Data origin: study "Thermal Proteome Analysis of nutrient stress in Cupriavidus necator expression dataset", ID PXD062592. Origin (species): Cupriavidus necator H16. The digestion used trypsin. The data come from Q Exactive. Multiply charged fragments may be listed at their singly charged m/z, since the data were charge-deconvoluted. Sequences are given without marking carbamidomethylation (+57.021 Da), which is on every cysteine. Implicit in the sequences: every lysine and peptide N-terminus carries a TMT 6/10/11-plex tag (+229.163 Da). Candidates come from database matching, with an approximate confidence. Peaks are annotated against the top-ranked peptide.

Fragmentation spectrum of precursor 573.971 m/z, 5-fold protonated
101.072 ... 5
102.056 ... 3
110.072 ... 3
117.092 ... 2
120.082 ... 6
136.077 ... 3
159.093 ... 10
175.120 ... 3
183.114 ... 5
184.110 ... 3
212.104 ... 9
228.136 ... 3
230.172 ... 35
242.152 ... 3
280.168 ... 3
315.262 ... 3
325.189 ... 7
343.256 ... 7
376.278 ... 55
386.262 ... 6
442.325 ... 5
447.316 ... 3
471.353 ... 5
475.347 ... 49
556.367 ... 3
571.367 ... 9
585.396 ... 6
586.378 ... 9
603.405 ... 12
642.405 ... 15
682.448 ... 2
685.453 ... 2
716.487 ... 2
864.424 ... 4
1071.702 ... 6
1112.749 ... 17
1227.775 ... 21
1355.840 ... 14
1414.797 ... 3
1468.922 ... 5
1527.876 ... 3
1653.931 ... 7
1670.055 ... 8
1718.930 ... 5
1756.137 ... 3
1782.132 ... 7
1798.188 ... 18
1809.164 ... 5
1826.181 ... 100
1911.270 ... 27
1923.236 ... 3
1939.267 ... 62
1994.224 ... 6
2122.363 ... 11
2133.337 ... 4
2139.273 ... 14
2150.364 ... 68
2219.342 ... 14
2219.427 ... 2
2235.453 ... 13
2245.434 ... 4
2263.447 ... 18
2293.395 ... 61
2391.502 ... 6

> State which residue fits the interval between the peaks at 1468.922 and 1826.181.
The spacing of 357.259 matches lysine (K) with a TMT 6/10/11-plex tag, whose residue mass is 357.258.

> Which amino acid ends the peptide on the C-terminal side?
Residue: lysine (K).

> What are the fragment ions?
y1	376.278
y2	475.347
y3	603.405
y4	716.487
b1	343.256
b2	442.325
b3	571.367
b4	642.405
b6	1112.749
b7	1227.775
b8	1355.840
b9	1468.922
b10	1826.181
b11	1939.267
b13	2150.364
b14	2263.447
b15	2391.502
y3-H2O	585.396
y3-NH3	586.378
b10-NH3	1809.164
b13-NH3	2133.337
b14-H2O	2245.434
a1	315.262
a10	1798.188
a11	1911.270
a13	2122.363
a14	2235.453
internal PN-CO	184.110
internal PN	212.104
internal NL	228.136
internal QL	242.152
internal LPN	325.189
internal IK	471.353
internal KLPN	682.448
Q immonium	101.072
E immonium	102.056
cleaved tag	230.172

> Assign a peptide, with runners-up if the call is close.
IVEAIKDQLKLPNLQVK - 99%

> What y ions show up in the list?
y1, y2, y3 and y4.

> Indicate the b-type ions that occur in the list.
b1, b2, b3, b4, b6, b7, b8, b9, b10, b11, b13, b14 and b15.

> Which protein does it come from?
ABC-type transporter, periplasmic component: PAAT family (H16_A0472, Q0KEE9), residues 70 to 86.

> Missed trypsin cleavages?
Missed cleavages: 2; C-terminal to K6 and K10.